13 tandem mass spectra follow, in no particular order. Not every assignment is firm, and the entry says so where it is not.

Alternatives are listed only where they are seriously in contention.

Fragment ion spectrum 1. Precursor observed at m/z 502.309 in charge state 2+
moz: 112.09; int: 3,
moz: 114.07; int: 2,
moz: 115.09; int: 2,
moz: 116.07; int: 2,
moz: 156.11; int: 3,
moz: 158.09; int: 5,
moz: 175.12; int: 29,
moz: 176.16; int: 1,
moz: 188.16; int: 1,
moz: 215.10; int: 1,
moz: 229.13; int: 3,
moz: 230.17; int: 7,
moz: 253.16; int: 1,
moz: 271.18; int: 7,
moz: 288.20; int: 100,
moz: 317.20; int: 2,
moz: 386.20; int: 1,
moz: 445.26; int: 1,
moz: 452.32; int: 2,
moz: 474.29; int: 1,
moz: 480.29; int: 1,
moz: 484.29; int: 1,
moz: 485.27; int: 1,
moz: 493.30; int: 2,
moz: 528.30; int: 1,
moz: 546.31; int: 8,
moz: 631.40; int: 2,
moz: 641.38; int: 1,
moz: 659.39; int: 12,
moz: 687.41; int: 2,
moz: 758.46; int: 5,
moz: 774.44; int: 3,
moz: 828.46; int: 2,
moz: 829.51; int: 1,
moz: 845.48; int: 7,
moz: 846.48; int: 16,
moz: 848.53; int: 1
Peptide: (tmt)-SAGTLVAR (0.95)
Peak identities: immonium R-NH3 = 112.09; y1-NH3 = 158.09; y1 = 175.12; y2-NH3 = 229.13; cleaved tag = 230.17; y5-H2O^2 = 271.18; b1 = 317.20; b3 = 445.26; precursor-H2O^2 = 493.30; b4-H2O = 528.30; b4 = 546.31; a5 = 631.40; b5-H2O = 641.38; b5 = 659.39; y7 = 687.41; b6 = 758.46

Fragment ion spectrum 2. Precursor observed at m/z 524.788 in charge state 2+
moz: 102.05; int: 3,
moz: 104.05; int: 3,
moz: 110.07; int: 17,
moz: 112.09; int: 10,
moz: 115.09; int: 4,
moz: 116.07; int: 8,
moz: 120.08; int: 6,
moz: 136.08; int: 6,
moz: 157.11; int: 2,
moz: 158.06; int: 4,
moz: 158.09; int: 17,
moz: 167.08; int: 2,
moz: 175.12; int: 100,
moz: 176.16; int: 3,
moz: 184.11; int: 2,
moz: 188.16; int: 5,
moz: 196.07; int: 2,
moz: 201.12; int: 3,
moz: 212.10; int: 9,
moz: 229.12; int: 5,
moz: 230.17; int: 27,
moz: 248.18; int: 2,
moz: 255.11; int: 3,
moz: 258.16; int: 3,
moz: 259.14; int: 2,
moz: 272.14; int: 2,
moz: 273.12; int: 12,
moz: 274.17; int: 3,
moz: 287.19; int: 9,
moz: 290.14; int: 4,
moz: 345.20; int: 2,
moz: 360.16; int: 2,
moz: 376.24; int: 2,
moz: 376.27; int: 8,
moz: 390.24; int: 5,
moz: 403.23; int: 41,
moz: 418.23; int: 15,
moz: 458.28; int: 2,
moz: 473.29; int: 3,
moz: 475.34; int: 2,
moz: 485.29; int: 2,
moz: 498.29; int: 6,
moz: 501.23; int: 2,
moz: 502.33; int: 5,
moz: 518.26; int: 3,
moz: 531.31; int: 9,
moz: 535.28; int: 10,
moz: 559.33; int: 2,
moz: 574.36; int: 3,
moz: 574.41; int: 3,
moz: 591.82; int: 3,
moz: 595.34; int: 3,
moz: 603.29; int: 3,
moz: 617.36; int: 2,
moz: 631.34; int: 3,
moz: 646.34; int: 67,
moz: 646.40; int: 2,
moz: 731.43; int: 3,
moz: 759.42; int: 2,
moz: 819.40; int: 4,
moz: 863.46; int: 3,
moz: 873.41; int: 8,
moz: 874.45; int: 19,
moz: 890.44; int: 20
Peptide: (tmt)-MGIDIDR (0.75)
Peak identities: immonium M = 104.05; immonium R-NH3 = 112.09; y1-H2O = 157.11; y1-NH3 = 158.09; y1 = 175.12; internal-ID-CO = 201.12; internal-ID = 229.12; cleaved tag = 230.17; y2-H2O = 272.14; y2-NH3 = 273.12; y2 = 290.14; a2 = 390.24; y3 = 403.23; b2 = 418.23; y4-NH3 = 501.23; y4 = 518.26; b3 = 531.31; y5 = 631.34; b4 = 646.34; a5 = 731.43; b5 = 759.42; b6 = 874.45

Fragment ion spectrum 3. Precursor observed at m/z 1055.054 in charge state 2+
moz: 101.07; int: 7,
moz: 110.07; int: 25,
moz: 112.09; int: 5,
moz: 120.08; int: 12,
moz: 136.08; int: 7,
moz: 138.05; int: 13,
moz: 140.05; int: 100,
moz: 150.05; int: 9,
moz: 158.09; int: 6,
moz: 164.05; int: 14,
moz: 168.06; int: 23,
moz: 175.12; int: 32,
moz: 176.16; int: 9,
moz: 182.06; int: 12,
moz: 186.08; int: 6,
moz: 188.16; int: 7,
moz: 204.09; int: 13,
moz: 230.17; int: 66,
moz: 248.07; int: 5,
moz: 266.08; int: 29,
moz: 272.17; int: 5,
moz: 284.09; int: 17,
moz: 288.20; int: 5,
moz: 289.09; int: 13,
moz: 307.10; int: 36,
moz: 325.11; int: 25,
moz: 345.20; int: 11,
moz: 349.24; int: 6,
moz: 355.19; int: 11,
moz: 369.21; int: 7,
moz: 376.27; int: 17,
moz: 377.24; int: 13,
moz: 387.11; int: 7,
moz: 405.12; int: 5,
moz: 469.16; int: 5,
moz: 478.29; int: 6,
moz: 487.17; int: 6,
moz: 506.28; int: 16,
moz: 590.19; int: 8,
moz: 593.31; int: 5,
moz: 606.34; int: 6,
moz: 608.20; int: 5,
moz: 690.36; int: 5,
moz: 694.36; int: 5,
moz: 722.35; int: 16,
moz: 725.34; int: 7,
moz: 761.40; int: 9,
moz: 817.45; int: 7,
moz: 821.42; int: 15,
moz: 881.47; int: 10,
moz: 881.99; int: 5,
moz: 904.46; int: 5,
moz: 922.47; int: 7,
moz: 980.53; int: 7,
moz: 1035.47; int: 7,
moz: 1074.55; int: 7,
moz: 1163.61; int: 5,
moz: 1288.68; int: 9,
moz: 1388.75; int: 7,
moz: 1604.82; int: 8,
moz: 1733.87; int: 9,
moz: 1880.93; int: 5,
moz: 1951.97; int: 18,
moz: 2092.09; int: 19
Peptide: (tmt)-FESEVTLQESQLNSLR (0.99)
Peak identities: immonium Q = 101.07; immonium R-NH3 = 112.09; immonium F = 120.08; y1-NH3 = 158.09; y1 = 175.12; cleaved tag = 230.17; y2 = 288.20; a1 = 349.24; b1 = 377.24; a2 = 478.29; b2 = 506.28; b3 = 593.31; a4 = 694.36; b4 = 722.35; y7 = 817.45; b5 = 821.42; b6-H2O = 904.46; b6 = 922.47; y9 = 1074.55; b8 = 1163.61; y11 = 1288.68

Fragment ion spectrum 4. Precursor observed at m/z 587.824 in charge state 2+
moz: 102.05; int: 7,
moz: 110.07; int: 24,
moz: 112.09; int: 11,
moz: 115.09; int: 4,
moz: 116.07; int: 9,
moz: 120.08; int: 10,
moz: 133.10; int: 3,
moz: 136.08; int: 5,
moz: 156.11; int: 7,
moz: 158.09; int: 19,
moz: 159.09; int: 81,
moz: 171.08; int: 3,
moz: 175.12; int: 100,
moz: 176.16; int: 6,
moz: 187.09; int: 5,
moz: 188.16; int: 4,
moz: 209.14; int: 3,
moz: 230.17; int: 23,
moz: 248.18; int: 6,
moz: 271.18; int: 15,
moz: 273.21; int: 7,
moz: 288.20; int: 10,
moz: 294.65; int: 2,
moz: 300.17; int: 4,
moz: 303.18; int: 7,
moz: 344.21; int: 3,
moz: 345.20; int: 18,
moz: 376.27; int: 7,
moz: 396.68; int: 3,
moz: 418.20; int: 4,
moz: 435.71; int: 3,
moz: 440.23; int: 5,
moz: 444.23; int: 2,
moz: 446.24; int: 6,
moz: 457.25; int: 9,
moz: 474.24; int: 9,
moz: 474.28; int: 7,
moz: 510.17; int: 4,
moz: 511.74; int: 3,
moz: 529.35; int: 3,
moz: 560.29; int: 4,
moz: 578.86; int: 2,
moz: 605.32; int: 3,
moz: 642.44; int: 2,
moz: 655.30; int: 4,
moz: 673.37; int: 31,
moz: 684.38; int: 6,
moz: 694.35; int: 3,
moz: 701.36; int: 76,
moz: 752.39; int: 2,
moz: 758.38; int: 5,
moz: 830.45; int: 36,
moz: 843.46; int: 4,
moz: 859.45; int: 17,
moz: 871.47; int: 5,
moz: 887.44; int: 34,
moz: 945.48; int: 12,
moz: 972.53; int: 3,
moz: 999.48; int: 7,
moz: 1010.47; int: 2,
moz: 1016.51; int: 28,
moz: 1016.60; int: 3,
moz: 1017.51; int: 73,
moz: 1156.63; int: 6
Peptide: (tmt)-DENLWLR (0.55)
Peak identities: immonium E = 102.05; immonium R-NH3 = 112.09; y1-NH3 = 158.09; immonium W = 159.09; y1 = 175.12; cleaved tag = 230.17; y2-NH3 = 271.18; y2 = 288.20; internal-LW = 300.17; b1 = 345.20; a2 = 446.24; y3-NH3 = 457.25; b2 = 474.24; y3 = 474.28; a3 = 560.29; a4 = 673.37; y5-NH3 = 684.38; b4 = 701.36; y6 = 830.45; a5 = 859.45; b5 = 887.44

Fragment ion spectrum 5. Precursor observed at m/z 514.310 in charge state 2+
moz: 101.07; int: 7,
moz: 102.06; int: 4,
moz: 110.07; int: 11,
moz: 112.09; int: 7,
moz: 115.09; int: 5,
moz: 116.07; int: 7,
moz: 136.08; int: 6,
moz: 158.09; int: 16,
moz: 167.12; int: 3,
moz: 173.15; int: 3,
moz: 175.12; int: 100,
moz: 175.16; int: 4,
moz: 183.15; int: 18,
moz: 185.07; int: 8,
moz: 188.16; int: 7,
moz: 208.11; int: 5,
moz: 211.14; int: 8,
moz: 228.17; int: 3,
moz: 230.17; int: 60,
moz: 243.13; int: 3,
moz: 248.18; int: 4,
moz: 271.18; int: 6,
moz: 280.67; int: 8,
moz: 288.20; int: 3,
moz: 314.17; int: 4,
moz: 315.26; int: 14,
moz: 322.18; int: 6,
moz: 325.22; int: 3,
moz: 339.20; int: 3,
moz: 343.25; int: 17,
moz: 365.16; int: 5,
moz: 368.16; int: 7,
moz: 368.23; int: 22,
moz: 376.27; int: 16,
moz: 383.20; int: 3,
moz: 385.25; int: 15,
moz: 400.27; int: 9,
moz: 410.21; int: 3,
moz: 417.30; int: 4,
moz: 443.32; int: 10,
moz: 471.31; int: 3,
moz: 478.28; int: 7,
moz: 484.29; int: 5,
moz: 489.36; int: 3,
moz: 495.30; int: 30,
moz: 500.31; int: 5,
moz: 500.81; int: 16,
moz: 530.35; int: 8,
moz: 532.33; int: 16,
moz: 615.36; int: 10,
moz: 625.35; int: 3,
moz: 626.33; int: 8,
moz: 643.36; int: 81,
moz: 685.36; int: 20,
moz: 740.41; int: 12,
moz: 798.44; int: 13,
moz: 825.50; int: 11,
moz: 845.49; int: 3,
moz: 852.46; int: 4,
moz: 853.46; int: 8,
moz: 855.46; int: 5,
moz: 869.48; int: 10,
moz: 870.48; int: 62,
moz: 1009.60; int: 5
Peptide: (tmt)-LGDQPIR (0.55)
Peak identities: immonium Q = 101.07; immonium R-NH3 = 112.09; y1-NH3 = 158.09; y1 = 175.12; internal-PI-CO = 183.15; internal-PI = 211.14; cleaved tag = 230.17; y2-NH3 = 271.18; y2 = 288.20; a1 = 315.26; internal-QPI = 339.20; b1 = 343.25; y3-NH3 = 368.23; y3 = 385.25; b2 = 400.27; y4-H2O = 495.30; a4 = 615.36; b4-H2O = 625.35; b4-NH3 = 626.33; b4 = 643.36; y6 = 685.36; b5 = 740.41

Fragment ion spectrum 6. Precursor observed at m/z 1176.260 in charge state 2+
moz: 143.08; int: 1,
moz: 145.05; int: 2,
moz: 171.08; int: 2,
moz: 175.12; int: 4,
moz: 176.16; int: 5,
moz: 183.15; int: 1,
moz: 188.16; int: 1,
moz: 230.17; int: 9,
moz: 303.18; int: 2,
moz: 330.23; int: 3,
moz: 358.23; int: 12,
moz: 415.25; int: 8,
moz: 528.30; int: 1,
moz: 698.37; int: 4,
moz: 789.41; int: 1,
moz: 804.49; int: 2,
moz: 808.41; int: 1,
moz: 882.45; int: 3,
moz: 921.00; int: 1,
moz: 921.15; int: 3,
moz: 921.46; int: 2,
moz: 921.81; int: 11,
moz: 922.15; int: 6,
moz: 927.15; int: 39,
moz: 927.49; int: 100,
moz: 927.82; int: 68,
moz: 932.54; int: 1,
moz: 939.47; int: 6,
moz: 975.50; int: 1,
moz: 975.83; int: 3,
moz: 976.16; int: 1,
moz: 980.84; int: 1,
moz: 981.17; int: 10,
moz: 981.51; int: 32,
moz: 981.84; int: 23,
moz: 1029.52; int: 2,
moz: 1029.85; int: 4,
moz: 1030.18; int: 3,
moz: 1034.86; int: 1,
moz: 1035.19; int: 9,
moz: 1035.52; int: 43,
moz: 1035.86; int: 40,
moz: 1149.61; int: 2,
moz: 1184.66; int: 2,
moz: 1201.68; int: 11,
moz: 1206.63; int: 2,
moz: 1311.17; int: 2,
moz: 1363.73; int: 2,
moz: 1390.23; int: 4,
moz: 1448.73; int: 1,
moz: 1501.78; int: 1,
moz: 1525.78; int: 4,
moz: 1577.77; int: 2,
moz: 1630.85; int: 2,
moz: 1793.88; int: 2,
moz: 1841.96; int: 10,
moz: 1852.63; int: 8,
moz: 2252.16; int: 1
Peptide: unassigned

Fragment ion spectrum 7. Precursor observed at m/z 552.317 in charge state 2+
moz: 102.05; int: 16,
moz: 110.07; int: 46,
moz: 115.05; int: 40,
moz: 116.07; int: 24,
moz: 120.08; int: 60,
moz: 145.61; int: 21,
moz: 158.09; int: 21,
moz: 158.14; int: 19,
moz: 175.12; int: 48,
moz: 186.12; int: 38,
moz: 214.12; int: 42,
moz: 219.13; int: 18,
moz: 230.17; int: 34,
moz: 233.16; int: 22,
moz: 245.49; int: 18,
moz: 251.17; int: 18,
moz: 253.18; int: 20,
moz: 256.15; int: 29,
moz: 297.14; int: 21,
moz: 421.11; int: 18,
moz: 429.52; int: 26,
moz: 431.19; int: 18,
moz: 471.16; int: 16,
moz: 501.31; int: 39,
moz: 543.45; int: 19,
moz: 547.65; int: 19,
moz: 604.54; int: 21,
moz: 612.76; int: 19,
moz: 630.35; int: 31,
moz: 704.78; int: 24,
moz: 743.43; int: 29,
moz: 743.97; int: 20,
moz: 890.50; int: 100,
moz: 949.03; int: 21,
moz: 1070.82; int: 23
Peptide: unassigned

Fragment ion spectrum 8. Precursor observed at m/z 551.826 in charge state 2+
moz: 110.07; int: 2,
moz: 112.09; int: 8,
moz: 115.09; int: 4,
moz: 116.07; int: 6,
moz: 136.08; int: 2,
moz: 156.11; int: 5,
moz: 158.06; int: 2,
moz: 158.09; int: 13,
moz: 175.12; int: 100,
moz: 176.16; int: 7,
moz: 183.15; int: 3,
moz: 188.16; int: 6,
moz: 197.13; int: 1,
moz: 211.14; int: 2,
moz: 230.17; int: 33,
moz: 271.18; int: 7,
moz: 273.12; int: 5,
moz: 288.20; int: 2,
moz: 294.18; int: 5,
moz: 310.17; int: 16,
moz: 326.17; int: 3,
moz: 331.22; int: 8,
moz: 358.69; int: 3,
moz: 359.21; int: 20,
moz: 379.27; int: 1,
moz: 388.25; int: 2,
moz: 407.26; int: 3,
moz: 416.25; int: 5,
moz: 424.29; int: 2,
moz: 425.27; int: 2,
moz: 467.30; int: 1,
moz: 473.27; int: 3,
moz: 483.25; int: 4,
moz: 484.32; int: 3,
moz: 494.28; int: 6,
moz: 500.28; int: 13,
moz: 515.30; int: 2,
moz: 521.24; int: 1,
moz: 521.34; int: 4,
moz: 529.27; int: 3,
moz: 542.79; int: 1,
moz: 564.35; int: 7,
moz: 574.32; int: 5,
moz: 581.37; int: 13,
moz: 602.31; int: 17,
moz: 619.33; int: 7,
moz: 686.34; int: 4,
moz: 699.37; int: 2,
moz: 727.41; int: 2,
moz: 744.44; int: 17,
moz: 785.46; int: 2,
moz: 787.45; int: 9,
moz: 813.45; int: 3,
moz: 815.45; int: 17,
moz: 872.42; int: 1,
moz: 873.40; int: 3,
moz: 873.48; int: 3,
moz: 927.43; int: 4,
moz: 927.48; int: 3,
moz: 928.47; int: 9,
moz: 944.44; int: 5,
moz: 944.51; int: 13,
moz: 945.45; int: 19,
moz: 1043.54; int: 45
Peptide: (tmt)-EYPPVLR (0.75)
Peak identities: immonium R-NH3 = 112.09; immonium Y = 136.08; y1-NH3 = 158.09; y1 = 175.12; internal-PV = 197.13; cleaved tag = 230.17; y2-NH3 = 271.18; y2 = 288.20; internal-PPV = 294.18; a1 = 331.22; b1 = 359.21; internal-PPVL = 407.26; y4-NH3 = 467.30; y4 = 484.32; a2 = 494.28; y5-NH3 = 564.35; y5 = 581.37; b3 = 619.33; y6-NH3 = 727.41; y6 = 744.44; a5 = 787.45; b5 = 815.45

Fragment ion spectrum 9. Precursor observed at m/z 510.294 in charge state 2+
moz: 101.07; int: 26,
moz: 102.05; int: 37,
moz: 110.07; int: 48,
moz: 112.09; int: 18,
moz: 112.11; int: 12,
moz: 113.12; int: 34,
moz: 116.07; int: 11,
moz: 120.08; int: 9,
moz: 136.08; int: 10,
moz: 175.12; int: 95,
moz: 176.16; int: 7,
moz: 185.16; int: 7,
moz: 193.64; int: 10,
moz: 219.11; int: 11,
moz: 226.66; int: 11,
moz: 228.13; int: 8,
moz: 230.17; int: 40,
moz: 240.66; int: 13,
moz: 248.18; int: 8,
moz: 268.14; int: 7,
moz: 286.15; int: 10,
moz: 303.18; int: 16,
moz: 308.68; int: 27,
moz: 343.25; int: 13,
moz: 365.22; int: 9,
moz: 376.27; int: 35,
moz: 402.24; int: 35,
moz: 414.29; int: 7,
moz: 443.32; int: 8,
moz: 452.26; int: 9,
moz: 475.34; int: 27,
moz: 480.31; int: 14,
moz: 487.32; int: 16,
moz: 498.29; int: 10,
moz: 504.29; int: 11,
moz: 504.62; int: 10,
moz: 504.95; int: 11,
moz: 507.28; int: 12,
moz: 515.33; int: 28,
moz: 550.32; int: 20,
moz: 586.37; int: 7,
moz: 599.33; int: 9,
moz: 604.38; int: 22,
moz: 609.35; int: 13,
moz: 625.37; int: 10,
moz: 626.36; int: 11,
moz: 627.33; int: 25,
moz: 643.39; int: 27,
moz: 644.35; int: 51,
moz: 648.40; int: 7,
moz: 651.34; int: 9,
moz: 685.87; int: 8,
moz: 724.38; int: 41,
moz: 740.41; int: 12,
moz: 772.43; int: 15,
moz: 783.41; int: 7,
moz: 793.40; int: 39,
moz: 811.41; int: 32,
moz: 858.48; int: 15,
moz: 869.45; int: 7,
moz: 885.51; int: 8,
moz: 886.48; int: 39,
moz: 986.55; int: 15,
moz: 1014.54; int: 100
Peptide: none found

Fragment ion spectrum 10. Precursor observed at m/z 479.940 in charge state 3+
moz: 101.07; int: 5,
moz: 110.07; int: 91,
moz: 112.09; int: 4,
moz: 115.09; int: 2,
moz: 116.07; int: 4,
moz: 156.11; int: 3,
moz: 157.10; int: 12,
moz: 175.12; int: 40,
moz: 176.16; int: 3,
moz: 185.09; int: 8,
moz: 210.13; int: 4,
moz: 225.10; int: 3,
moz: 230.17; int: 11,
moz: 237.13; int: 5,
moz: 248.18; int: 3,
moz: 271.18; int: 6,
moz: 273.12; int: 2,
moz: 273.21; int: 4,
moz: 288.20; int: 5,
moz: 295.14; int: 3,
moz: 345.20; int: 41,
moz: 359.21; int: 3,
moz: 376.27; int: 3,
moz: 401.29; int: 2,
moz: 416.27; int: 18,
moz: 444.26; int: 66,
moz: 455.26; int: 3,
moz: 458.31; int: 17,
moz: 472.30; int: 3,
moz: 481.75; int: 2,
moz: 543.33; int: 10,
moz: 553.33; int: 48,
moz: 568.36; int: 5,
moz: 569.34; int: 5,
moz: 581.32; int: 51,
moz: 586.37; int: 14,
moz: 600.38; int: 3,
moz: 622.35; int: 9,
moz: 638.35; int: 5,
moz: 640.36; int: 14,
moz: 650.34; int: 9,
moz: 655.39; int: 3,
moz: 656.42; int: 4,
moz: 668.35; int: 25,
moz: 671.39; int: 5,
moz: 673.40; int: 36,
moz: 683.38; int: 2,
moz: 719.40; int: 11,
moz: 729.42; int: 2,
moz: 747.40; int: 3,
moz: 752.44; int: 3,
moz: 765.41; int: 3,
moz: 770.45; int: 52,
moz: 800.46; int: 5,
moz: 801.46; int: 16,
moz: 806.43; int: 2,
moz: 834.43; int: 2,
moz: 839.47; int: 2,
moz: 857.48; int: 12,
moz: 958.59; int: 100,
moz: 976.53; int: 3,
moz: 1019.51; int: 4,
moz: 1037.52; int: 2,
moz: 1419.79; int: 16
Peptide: (tmt)-DVHSPSQGLLR (0.99)
Peak identities: immonium Q = 101.07; immonium H = 110.07; immonium R-NH3 = 112.09; internal-SP-CO = 157.10; y1 = 175.12; internal-SP = 185.09; internal-HS = 225.10; cleaved tag = 230.17; internal-VH = 237.13; y2-NH3 = 271.18; internal-SQG = 273.12; y2 = 288.20; b1 = 345.20; y3 = 401.29; a2 = 416.27; b2 = 444.26; y4 = 458.31; b7-H2O^2 = 481.75; a3 = 553.33; y5-NH3 = 569.34; b3 = 581.32; y5 = 586.37; a4 = 640.36; b4-H2O = 650.34; y6-H2O = 655.39; b4 = 668.35; y6 = 673.40; precursor^2 = 719.40; b5-H2O = 747.40; y7-H2O = 752.44; b5 = 765.41; y7 = 770.45; b6-H2O = 834.43; y8-H2O = 839.47; y8 = 857.48; y9-H2O = 976.53; b8-H2O = 1019.51; b8 = 1037.52

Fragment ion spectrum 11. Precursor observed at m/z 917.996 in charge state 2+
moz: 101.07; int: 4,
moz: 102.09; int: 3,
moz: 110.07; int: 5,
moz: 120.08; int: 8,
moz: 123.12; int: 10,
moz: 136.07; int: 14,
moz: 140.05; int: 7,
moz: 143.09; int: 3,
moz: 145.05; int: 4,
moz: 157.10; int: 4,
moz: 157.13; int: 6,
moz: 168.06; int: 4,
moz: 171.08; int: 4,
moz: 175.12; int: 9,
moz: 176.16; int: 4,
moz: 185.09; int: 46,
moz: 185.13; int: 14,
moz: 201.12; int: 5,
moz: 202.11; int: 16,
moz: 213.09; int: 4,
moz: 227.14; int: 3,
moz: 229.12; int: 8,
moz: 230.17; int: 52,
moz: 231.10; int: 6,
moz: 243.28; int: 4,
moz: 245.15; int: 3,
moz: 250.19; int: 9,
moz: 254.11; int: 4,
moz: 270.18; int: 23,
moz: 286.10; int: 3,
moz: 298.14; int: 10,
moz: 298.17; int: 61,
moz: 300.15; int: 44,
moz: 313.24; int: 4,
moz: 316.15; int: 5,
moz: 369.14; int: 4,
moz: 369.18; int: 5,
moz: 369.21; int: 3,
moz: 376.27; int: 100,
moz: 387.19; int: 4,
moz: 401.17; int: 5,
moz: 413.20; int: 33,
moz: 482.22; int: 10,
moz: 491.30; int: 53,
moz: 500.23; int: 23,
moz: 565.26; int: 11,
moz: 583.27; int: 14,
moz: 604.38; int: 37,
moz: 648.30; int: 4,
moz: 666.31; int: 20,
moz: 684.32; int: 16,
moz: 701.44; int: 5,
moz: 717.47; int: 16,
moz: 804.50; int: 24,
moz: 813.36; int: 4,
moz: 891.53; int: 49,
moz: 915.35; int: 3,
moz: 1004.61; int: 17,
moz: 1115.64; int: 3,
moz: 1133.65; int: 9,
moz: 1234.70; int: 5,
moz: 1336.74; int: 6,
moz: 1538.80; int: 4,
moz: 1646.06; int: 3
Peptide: (ac)-AALDSTTEISSLLDK(tmt) (0.99)
Peak identities: a2 = 157.10; internal-AL-CO = 157.13; b2 = 185.09; internal-AL = 185.13; internal-IS = 201.12; internal-TE-H2O = 213.09; internal-LD = 229.12; cleaved tag = 230.17; internal-TE = 231.10; a3 = 270.18; internal-LDS-H2O = 298.14; b3 = 298.17; internal-ALD = 300.15; internal-LDS = 316.15; y1 = 376.27; internal-ALDS = 387.19; b4 = 413.20; b5-H2O = 482.22; y2 = 491.30; b5 = 500.23; b6-H2O = 583.27; y3 = 604.38; b7-H2O = 684.32; y4 = 717.47; y5 = 804.50; b8-H2O = 813.36; y6 = 891.53; y7 = 1004.61; y8-H2O = 1115.64; y8 = 1133.65; y9 = 1234.70

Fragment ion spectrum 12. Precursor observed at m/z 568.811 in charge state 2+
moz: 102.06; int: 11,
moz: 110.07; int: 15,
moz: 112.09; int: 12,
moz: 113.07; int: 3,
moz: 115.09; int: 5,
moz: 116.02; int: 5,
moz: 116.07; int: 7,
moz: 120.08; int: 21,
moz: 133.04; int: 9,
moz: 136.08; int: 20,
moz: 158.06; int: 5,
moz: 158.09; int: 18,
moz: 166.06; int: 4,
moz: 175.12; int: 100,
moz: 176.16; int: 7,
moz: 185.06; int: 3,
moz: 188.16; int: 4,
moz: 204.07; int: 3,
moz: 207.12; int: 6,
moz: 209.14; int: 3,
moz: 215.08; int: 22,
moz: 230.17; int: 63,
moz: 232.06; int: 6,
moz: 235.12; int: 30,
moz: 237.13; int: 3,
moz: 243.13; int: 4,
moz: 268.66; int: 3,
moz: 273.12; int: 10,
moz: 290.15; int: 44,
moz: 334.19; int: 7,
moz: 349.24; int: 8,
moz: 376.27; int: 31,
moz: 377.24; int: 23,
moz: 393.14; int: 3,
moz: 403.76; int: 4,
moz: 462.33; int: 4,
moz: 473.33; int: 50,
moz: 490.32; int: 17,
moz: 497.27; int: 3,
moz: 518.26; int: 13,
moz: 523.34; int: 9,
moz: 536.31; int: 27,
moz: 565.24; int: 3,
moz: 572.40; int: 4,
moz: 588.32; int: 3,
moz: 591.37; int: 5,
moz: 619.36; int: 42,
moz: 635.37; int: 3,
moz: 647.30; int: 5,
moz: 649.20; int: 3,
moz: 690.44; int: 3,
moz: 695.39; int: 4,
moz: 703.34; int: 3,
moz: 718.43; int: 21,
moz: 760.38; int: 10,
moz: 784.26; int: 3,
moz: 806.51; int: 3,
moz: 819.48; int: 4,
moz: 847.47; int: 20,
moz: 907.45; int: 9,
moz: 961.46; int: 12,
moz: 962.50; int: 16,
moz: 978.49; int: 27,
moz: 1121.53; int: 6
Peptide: (tmt)-FIEVEDR (0.85)
Peak identities: immonium E = 102.06; immonium R-NH3 = 112.09; immonium F = 120.08; y1-NH3 = 158.09; y1 = 175.12; cleaved tag = 230.17; internal-IE = 243.13; y2-NH3 = 273.12; y2 = 290.15; a1 = 349.24; b1 = 377.24; a2 = 462.33; b2 = 490.32; y4 = 518.26; a3 = 591.37; b3 = 619.36; y5 = 647.30; a4 = 690.44; b4 = 718.43; y6 = 760.38; a5 = 819.48; b5 = 847.47; b6 = 962.50

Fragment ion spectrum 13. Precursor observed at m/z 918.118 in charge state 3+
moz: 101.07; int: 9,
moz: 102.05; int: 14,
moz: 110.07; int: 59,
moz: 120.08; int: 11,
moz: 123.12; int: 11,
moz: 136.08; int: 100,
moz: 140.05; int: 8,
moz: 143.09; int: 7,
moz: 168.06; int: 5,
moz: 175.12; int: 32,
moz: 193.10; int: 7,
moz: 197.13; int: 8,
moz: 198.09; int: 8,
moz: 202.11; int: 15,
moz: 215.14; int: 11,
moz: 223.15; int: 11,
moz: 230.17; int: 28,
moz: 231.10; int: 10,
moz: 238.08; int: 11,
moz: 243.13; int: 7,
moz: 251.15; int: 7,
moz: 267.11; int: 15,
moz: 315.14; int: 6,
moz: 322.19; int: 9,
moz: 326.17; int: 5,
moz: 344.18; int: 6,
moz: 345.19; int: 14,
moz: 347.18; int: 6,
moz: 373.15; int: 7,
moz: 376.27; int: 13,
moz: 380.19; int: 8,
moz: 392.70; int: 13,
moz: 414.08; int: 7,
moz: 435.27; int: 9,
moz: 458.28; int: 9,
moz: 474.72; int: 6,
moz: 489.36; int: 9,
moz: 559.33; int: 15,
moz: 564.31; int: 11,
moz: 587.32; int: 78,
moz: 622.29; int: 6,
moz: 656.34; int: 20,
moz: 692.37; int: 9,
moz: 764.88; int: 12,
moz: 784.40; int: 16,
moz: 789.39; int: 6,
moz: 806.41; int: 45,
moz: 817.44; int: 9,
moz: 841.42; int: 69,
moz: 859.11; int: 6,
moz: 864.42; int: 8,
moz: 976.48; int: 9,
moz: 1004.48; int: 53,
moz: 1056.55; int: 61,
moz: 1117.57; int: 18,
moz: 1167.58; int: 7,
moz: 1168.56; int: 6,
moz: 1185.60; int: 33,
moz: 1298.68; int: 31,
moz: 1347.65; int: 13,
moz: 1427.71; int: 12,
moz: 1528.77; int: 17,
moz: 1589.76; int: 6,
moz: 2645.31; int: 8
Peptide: no confident match

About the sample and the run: The biological source of the sample is Nematostella vectensis. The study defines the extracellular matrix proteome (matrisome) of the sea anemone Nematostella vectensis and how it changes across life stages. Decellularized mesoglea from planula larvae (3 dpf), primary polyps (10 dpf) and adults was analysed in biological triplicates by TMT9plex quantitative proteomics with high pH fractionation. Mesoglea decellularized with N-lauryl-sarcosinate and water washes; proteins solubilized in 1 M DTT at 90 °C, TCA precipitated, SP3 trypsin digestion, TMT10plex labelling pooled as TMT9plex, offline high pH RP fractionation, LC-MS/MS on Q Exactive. Proteins were proteolysed with trypsin. Instrument = Q Exactive.